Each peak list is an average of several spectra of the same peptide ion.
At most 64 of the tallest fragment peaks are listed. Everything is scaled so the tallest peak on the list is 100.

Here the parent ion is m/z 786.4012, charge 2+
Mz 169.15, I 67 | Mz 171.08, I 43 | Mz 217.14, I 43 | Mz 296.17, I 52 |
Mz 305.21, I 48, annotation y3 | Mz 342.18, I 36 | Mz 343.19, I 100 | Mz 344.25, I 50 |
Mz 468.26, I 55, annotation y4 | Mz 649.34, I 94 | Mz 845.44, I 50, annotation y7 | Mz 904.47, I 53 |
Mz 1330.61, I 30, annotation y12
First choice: AGIAVDSIEFTYTGK [good]
Modified residues: none
Formula: C71H110N16O24
Theoretical neutral mass: 1570.7879 Da
Share of listed intensity explained: 25%

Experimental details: organism=Zea mays. Dissociation method: HCD. The fragment scans are low resolution (about ±0.5 m/z).